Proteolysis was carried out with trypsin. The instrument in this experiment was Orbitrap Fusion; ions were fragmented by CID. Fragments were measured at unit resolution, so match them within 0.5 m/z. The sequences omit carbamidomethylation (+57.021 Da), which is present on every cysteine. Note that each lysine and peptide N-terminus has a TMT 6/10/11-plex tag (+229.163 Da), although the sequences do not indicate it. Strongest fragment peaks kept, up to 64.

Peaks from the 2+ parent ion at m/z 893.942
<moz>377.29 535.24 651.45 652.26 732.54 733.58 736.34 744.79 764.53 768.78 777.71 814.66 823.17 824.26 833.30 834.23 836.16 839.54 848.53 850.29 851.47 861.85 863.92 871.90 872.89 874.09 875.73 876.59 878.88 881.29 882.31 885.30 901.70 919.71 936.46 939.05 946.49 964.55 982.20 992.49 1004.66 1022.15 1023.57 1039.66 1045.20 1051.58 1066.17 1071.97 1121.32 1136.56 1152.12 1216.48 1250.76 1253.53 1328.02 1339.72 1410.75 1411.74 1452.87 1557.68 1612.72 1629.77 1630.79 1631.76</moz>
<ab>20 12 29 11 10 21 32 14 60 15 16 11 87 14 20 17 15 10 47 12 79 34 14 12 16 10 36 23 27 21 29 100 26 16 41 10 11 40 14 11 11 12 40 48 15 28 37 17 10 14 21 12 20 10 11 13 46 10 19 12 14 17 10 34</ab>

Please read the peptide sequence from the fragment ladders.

Precursor m/z 893.942 at 2+ works out to 1785.869 Da neutral mass.

The y ladder begins at 19.018 (water plus a proton) and is read from the C-terminus:
y(n) 535.24: +516.22 = a stretch that the mass alone does not identify
y(n) 736.34: +201.10 = perhaps N + S (order unknown)
y(n) 936.46: +200.12 = perhaps A + E, or L/I + S, or T + V (order unknown)
y(n) 1023.57: +87.11 = S
y(n) 1136.56: +112.99 = L/I
y(n) 1250.76: +114.20 = N
y(n) 1410.75: +159.99 = C(+57.02)
From the last y ion to the intact peptide (MH+): 376.13 = F with the terminal +229.16

For the b series, read from the N-terminus and start from a proton (1.007):
b1 377.29: +376.28 = F with the terminal +229.16
b3 651.45: +274.16 = perhaps C(+57.02) + N, or H + H (order unknown)
b4 764.53: +113.08 = L/I
b5 851.47: +86.94 = S
b6 964.55: +113.08 = L/I
b7 1051.58: +87.03 = S
b(n) 1339.72: +288.14 = perhaps C(+57.02) + Q (order unknown)
b(n) 1452.87: +113.15 = L/I
b(n) 1612.72: +159.85 = C(+57.02)
Gap between the last b ion and the whole peptide (MH+, less water): 156.15 = R

Across the two ladders, b 1339.72 to the complement of y 535.24: 87.08 = S

The steps fix FCNLSLS[gap 201.10]SLCR, where a mass stands for residues that they leave open. Any L could be I.

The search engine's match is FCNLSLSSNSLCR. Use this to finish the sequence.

SN accounts for the 201.10 gap (calc. 201.075).
Whole peptide: calculated 1785.870 Da, measured 1785.869.

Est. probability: 0.99
Ions assigned: 535.24: y4 | 736.34: y6 | 936.46: y8 | 1023.57: y9 | 1136.56: y10 | 1250.76: y11 | 1410.75: y12 | 377.29: b1 | 651.45: b3 | 764.53: b4 | 851.47: b5 | 964.55: b6 | 1051.58: b7 | 1339.72: b10 | 1452.87: b11 | 1612.72: b12 | 946.49: b6-H2O | 885.30: precursor-H2O++ | 652.26: b3 M+1 | 1411.74: y12 M+1